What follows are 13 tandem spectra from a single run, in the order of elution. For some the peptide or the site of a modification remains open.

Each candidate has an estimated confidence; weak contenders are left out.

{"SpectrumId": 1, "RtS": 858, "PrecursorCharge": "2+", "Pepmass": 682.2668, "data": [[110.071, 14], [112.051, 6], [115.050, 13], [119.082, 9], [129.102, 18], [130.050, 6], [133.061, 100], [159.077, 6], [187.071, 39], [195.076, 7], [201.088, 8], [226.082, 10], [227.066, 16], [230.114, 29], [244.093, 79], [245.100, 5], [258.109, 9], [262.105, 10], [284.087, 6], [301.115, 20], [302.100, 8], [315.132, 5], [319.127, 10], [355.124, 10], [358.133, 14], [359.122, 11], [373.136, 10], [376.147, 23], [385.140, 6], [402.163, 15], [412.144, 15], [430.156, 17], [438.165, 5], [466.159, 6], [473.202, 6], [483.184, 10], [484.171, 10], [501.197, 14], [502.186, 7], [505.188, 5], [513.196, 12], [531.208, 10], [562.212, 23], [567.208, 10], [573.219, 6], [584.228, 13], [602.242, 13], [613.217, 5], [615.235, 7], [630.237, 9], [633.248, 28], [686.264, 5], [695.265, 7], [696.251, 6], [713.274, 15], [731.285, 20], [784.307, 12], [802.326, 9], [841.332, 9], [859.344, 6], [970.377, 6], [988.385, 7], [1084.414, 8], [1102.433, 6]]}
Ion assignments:
y1 +N: 133.061
y2 +E: 262.105
y3 +G: 319.127
y4 +G: 376.147
y5 +E: 505.188
y6 +G: 562.212
y7 +A: 633.248
b2 +TQ: 230.114
b4 +GD: 402.163
b5 +E: 531.208
b6 +A: 602.242
b7 +E: 731.285
b8 +A: 802.326
b9 +G: 859.344
b10 +E: 988.385
b12 +GG: 1102.433
y1-H2O: 115.050
y2-H2O: 244.093
y3-H2O: 301.115
y3-NH3: 302.100
y4-H2O: 358.133
y4-NH3: 359.122
y7-H2O: 615.235
b4-NH3: 385.140
b5-H2O: 513.196
b6-H2O: 584.228
b7-H2O: 713.274
b8-H2O: 784.307
b9-H2O: 841.332
b10-H2O: 970.377
b12-H2O: 1084.414
int(GE-CO): 159.077
int(GE): 187.071
int(EA): 201.088
int(EAG): 258.109
int(AGEG): 315.132
int(GDEA): 373.136
int(QGDE): 430.156
Best match: TQGDEAEAGEGGEN, probability 99%

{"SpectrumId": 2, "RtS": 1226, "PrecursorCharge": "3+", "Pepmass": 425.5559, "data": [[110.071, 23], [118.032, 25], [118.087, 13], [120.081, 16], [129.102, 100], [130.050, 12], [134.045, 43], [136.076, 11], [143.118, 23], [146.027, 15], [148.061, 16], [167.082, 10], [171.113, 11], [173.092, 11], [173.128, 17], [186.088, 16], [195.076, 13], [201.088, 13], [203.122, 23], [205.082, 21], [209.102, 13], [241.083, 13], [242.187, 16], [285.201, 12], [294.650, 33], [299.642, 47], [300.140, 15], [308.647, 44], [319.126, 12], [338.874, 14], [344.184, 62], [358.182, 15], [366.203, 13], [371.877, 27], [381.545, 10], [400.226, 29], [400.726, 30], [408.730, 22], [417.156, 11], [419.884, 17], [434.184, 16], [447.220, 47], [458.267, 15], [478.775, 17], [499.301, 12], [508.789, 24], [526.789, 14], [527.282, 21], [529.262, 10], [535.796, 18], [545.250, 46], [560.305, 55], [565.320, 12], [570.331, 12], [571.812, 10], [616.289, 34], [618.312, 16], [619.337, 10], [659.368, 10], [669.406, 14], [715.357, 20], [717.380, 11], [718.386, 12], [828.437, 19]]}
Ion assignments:
y1 +D: 134.045
y2 +A: 205.082
y3 +N: 319.126
y4 +K: 447.220
y5 +I: 560.305
y6 +V: 659.368
y9 3+ +RKA: 338.874
y10 2+ +D: 565.320
b1 +(ac)-C: 146.027
b3 +DR: 417.156
b4 +K: 545.250
b5 +A: 616.289
b5 2+: 308.647
b6 +V: 715.357
b6 2+: 358.182
b7 +I: 828.437
b8 2+ +K: 478.775
b9 2+ +N: 535.796
b5-H2O 2+: 299.642
b9-H2O 2+: 526.789
b9-NH3 2+: 527.282
a1: 118.032
parent-NH3 3+: 419.884
int(AV-CO): 143.118
int(AV): 171.113
int(NA): 186.088
int(IK): 242.187
int(RK): 285.201
Best match: (ac)-CDRKAVIKNAD, probability 99%

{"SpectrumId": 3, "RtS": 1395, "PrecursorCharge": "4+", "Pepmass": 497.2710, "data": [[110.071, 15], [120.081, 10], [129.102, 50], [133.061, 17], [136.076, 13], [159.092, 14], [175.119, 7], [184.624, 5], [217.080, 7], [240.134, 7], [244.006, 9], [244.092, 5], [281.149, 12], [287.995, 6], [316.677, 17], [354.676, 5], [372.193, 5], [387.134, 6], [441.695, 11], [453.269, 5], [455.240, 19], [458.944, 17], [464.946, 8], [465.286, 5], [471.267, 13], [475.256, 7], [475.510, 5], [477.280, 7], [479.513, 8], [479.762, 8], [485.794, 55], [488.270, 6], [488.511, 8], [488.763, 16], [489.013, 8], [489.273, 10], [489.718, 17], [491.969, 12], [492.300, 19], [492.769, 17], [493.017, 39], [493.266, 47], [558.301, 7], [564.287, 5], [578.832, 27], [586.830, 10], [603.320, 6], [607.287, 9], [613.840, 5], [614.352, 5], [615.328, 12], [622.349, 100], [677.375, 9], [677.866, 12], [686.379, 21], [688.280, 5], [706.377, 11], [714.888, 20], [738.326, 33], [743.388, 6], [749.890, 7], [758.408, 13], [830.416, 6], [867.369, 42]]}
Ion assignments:
y8 2+: 485.794
y9 2+ +W: 578.832
y10 2+ +S: 622.349
y11 2+ +Q: 686.379
y12 2+ +G: 714.888
y13 2+ +S: 758.408
b4: 471.267
b5 +S: 558.301
b6 +G: 615.328
b7 +Q: 743.388
b7 2+: 372.193
b8 +S: 830.416
y8-NH3 2+: 477.280
y10-NH3 2+: 613.840
y11-H2O 2+: 677.375
y11-NH3 2+: 677.866
y12-NH3 2+: 706.377
y13-NH3 2+: 749.890
parent-H2O 4+: 492.769
parent-NH3 4+: 493.017
int(ES): 217.080
imm(W): 159.092
parent-NH3 4+ M+1: 493.266
Best match: RKGESGQSWPRLTKERA, probability 90%

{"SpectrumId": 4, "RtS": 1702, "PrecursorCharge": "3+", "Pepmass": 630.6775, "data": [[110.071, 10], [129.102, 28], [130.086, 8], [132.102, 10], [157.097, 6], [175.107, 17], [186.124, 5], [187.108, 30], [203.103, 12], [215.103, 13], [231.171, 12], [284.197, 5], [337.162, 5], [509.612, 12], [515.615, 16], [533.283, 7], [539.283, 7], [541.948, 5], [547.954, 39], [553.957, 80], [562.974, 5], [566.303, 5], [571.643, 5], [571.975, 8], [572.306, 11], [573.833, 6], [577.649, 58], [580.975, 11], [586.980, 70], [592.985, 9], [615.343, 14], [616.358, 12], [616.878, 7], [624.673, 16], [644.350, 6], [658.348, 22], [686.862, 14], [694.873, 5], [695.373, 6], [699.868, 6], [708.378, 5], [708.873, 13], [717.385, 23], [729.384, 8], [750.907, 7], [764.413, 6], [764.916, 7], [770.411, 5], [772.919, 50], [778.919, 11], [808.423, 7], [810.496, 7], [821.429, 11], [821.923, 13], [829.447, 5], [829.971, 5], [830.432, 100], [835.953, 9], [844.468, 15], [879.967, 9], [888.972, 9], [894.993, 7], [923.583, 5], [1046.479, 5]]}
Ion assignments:
y1 +L: 132.102
y2 +V: 231.171
y15 2+: 844.468
y16 2+ +T: 894.993
b2 +TT: 203.103
b12 2+: 658.348
b13 2+ +T: 708.873
b14 2+ +K: 772.919
b15 2+ +D: 830.432
b16 2+ +V: 879.967
y6-NH3: 695.373
y15-NH3 2+: 835.953
b13-H2O 2+: 699.868
b14-NH3 2+: 764.413
b15-H2O 2+: 821.429
b15-NH3 2+: 821.923
a2: 175.107
parent-H2O 3+: 624.673
imm(H): 110.071
b14-NH3 2+ M+1: 764.916
Best match: TTGTTTRRFVGHTKDVL, probability 90%

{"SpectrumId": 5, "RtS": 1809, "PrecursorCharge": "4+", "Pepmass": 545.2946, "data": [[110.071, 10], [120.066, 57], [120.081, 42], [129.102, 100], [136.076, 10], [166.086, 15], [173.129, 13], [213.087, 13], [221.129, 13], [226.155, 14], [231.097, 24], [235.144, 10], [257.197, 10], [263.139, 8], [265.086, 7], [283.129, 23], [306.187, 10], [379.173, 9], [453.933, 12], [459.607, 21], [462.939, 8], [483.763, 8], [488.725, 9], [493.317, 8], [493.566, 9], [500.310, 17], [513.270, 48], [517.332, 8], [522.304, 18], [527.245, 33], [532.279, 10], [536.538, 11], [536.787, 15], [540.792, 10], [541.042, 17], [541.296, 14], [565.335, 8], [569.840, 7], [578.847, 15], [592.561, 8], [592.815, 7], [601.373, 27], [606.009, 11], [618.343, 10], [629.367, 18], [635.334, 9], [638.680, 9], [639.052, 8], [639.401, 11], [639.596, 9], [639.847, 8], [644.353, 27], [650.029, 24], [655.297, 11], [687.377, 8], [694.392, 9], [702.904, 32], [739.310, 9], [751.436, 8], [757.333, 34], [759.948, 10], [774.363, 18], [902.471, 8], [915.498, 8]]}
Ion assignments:
y1 +T: 120.066
y7: 774.363
y18 4+: 513.270
b2 +KK: 257.197
b2 2+: 129.102
b8: 915.498
b9 2+ +K: 522.304
b10 2+ +I: 578.847
b11 2+ +T: 629.367
b12 2+ +F: 702.904
b13 2+ +P: 751.436
b16 3+ +KEG: 606.009
b17 3+ +D: 644.353
y2-NH3: 231.097
y7-NH3: 757.333
y7-NH3 2+: 379.173
b5-NH3 2+: 306.187
b10-H2O 2+: 569.840
b12-NH3 2+: 694.392
parent-H2O 4+: 540.792
parent-NH3 4+: 541.042
int(PK): 226.155
int(PKEGD): 527.245
imm(F): 120.081
parent-NH3 4+ M+1: 541.296
Best match: KKGWKEGTKITFPKEGDQT, probability 99%

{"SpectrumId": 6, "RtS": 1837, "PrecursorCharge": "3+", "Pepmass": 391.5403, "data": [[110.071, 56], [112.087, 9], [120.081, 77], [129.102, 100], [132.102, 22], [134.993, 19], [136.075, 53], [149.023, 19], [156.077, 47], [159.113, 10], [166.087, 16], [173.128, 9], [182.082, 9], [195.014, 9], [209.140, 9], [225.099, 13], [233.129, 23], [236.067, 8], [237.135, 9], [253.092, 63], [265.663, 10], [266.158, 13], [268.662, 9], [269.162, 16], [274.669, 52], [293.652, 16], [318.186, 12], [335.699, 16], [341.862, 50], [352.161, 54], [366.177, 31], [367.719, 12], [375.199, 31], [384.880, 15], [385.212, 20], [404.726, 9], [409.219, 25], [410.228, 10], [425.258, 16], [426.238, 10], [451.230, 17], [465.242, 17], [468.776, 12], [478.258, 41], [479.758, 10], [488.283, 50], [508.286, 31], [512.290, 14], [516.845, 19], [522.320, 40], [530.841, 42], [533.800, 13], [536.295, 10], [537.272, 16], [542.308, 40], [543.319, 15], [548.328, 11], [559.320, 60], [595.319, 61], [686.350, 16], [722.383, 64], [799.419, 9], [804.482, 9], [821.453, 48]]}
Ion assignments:
y3 +REA: 375.199
y4 +I: 488.283
y5 +A: 559.320
y6 +Y: 722.383
y7 +V: 821.453
y8 2+ +H: 479.758
y9 2+ +D: 537.272
b3 +VDH: 352.161
b4 +V: 451.230
imm(H): 110.071
imm(R-NH3): 112.087
imm(Y): 136.075
Best match: VDHVYAIREA, probability 99%

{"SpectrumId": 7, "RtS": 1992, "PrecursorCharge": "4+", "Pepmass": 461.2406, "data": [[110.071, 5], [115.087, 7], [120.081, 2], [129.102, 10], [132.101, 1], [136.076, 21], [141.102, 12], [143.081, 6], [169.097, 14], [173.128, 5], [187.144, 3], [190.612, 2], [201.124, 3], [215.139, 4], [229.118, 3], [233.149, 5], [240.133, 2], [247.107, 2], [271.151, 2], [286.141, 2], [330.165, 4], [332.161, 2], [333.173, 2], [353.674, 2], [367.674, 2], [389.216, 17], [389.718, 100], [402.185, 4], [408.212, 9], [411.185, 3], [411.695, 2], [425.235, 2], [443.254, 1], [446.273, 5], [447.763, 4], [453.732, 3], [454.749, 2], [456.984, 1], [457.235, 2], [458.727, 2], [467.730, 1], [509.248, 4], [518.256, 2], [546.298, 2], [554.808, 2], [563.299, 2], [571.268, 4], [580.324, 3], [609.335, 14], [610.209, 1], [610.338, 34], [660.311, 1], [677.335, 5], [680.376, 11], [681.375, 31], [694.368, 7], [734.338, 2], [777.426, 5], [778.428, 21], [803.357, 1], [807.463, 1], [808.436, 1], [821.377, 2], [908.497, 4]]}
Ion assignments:
y4: 580.324
y5 +N: 694.368
y6 +I: 807.463
y7 +T: 908.497
y7 2+: 454.749
y9 2+ +SI: 554.808
b2 +NR: 271.151
b3 +H: 408.212
b4 +Y: 571.268
b4 2+: 286.141
b5 +Y: 734.338
b5 2+: 367.674
b6 +S: 821.377
b6 2+: 411.185
b7 2+ +I: 467.730
b8 2+ +T: 518.256
y4-NH3: 563.299
y5-NH3: 677.335
y9-NH3 2+: 546.298
b6-H2O: 803.357
b6-H2O 2+: 402.185
b7-H2O 2+: 458.727
b8-H2O 2+: 509.248
parent-NH3 4+: 456.984
imm(H): 110.071
imm(Y): 136.076
parent-NH3 4+ M+1: 457.235
Best match: NRHYYSITINYRKN, probability 99%

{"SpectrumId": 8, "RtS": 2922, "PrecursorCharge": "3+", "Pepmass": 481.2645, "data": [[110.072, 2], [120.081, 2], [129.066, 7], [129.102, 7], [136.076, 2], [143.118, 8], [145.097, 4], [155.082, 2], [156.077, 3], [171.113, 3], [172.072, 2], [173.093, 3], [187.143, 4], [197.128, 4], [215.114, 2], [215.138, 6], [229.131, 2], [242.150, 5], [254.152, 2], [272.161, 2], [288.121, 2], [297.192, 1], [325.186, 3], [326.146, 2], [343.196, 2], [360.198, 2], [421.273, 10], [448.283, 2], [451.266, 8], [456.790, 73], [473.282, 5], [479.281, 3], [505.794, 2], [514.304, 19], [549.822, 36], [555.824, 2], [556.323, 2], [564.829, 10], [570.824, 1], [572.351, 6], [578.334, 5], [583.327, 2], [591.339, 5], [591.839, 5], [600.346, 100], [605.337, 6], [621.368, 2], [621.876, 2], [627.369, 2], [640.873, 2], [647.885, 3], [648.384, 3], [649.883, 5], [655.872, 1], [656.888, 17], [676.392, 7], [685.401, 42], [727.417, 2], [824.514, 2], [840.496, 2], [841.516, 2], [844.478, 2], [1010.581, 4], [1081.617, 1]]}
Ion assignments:
y1 +H: 156.077
y7: 844.478
y8 2+ +L: 479.281
y10 2+ +EL: 600.346
b3 +GGG: 172.072
y10-H2O 2+: 591.339
y10-NH3 2+: 591.839
imm(H): 110.072
imm(F): 120.081
Best match: GGGAELLFDGIKKH, probability 65%; alternatively something else, probability 35%

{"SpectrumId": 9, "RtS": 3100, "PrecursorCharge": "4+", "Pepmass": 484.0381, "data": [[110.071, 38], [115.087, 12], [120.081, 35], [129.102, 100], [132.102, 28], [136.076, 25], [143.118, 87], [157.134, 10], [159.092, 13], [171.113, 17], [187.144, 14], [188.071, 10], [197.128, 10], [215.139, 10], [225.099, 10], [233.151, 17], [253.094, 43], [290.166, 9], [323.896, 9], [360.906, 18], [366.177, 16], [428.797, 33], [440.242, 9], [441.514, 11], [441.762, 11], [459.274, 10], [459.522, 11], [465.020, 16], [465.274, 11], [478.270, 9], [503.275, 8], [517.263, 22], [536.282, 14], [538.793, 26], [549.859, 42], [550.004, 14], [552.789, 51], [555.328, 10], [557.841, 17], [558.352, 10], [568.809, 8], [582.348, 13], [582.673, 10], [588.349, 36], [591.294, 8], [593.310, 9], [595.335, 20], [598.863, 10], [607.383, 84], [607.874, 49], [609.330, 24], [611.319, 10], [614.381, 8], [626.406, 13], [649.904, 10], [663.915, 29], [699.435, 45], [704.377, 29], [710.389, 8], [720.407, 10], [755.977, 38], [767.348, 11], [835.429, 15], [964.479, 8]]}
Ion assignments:
y7 2+: 428.797
y8 3+ +I: 323.896
y9 2+ +E: 549.859
y11 2+ +LD: 663.915
y12 2+ +A: 699.435
y13 2+ +L: 755.977
y14 3+ +H: 550.004
y15 3+ +D: 588.349
y15 4+: 441.514
b2 +GI: 171.113
b5 +DHL: 536.282
b7 +AL: 720.407
b8 +D: 835.429
b9 +E: 964.479
y10-NH3 2+: 598.863
a2: 143.118
int(IDH): 366.177
imm(H): 110.071
y15 4+ M+1: 441.762
Best match: GIDHLALDEIKKRGIRV, probability 99%

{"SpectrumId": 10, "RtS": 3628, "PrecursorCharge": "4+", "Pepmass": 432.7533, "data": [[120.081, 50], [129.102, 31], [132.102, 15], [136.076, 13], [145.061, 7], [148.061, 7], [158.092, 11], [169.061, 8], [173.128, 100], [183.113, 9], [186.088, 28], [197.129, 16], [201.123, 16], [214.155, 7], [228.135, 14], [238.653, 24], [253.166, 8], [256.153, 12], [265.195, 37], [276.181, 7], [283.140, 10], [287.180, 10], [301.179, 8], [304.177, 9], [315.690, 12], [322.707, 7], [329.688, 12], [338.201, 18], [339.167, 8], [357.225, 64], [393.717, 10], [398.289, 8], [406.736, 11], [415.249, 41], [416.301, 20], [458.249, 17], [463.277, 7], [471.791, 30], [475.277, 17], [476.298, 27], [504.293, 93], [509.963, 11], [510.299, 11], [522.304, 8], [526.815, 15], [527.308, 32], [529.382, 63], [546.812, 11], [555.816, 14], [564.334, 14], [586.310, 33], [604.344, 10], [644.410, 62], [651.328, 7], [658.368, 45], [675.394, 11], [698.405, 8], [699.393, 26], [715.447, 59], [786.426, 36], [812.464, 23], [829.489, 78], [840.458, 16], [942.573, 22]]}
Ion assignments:
y1 +L: 132.102
y3 +RK: 416.301
y4 +L: 529.382
y4 2+: 265.195
y5 +D: 644.410
y5 2+: 322.707
y6 +A: 715.447
y7 +N: 829.489
y7 2+: 415.249
y8 +L: 942.573
y8 2+: 471.791
y10 2+ +GQ: 564.334
y13 3+ +RFP: 509.963
b2 +SL: 201.123
b3 +R: 357.225
b4 +F: 504.293
b5 2+ +P: 301.179
b6 +G: 658.368
b6 2+: 329.688
b7 +Q: 786.426
b7 2+: 393.717
y3-H2O: 398.289
y7-NH3: 812.464
y7-NH3 2+: 406.736
y8-NH3 2+: 463.277
y9-H2O 2+: 526.815
y9-NH3 2+: 527.308
y10-NH3 2+: 555.816
y11-NH3 2+: 604.344
b2-H2O: 183.113
a2: 173.128
a4: 476.298
int(GQ-CO): 158.092
int(GQ): 186.088
int(LN): 228.135
int(RF-CO): 276.181
int(PGQ): 283.140
int(RF): 304.177
int(RFPG): 458.249
imm(F): 120.081
y13 3+ M+1: 510.299
Best match: SLRFPGQLNADLRKL, probability 99%

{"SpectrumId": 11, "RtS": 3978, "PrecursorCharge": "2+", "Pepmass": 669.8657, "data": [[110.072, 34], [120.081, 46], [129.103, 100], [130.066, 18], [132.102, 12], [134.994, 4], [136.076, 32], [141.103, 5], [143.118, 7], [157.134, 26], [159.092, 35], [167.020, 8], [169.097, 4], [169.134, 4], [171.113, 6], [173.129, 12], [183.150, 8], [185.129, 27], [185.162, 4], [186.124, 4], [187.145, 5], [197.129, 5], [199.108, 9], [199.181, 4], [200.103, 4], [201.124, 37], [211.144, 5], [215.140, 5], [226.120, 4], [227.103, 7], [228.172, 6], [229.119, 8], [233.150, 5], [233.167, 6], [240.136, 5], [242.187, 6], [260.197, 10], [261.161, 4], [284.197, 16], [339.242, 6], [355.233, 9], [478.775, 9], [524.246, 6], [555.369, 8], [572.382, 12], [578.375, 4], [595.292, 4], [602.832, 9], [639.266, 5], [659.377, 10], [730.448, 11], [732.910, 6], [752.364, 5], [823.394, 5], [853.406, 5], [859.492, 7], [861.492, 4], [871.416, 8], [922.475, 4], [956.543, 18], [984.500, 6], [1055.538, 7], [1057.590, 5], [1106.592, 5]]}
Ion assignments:
y1 +L: 132.102
y2 +T: 233.150
y8: 871.416
y9 +I: 984.500
y10 +A: 1055.538
b2 +AL: 185.129
b3 +V: 284.197
b4 +A: 355.233
b11: 1106.592
y2-H2O: 215.140
y8-H2O: 853.406
a2: 157.134
imm(H): 110.072
Best match: ALVAIGTHDLDTL, probability 99%

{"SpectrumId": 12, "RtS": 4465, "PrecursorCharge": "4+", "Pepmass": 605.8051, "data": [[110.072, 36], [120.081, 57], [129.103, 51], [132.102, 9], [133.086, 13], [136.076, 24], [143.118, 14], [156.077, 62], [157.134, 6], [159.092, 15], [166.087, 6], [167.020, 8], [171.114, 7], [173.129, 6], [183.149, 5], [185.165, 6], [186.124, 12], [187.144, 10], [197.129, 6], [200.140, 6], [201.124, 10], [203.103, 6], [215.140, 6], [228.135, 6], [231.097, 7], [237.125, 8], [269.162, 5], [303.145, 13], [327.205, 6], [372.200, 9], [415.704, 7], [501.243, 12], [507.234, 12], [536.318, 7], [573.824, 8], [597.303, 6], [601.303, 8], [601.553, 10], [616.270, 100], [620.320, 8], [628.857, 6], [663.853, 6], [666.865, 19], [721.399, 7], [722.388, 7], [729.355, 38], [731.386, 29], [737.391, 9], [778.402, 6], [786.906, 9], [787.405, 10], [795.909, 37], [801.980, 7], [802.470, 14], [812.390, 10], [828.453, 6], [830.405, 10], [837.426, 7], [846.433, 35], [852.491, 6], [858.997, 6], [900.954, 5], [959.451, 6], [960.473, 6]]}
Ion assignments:
y1 +H: 156.077
y2 +F: 303.145
y4 +GF: 507.234
y5 +L: 620.320
y9 2+: 573.824
y10 2+ +W: 666.865
y11 2+ +E: 731.386
y12 2+ +E: 795.909
y13 2+ +T: 846.433
b3 +RNT: 372.200
b4 +E: 501.243
b5 +D: 616.270
b6 +L: 729.355
b7 +T: 830.405
b7 2+: 415.704
b8 +E: 959.451
b14 2+: 900.954
y11-H2O 2+: 722.388
y12-H2O 2+: 786.906
y13-H2O 2+: 837.426
b7-H2O: 812.390
parent-H2O 4+: 601.303
parent-NH3 4+: 601.553
int(LG-CO): 143.118
int(LG): 171.114
int(LT-CO): 187.144
int(LT-H2O): 197.129
int(TE-CO): 203.103
int(LT): 215.140
int(TE): 231.097
imm(H): 110.072
imm(F): 120.081
imm(W): 159.092
y12-H2O 2+ M+1: 787.405
Best match: RNTEDLTEEWLREKLGFFH, probability 99%

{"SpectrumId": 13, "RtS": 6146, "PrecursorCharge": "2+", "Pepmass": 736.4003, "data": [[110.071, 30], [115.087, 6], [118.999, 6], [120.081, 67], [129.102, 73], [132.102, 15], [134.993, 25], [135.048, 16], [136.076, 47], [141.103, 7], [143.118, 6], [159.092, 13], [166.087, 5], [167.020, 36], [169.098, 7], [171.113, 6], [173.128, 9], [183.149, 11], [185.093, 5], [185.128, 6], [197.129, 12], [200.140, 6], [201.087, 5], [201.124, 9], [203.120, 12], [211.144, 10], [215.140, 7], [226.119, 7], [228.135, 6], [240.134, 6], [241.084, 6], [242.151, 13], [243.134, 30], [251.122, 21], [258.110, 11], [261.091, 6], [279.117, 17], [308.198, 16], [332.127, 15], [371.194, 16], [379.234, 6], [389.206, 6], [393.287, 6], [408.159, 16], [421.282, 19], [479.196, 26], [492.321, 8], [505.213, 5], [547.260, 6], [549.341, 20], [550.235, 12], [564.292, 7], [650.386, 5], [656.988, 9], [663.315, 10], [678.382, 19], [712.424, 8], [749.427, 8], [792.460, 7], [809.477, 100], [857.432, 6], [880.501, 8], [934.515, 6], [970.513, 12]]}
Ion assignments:
y1 +L: 132.102
y3 +QE: 389.206
y6 +PLL: 712.424
y7 +P: 809.477
b2 +FM: 279.117
b3 +E: 408.159
b4 +A: 479.196
b6 +IA: 663.315
b8 +PP: 857.432
b9 +L: 970.513
y2-H2O: 243.134
y3-H2O: 371.194
y7-NH3: 792.460
a2: 251.122
int(PPL): 308.198
int(MEA): 332.127
int(IAPP): 379.234
int(PPLL): 421.282
int(PPLLQ): 549.341
int(PPLLQE): 678.382
imm(F): 120.081
Best match: FMEAIAPPLLQEL, probability 98%

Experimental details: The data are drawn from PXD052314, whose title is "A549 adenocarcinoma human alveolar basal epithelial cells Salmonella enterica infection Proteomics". Organisms in this study: Escherichia coli and Homo sapiens. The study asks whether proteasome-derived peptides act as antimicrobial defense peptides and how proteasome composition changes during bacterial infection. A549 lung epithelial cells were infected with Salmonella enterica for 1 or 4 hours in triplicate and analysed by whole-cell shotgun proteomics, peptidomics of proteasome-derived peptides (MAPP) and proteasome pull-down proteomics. Enzyme field: none; sample not digested. Instrument: Orbitrap Exploris 480, HCD.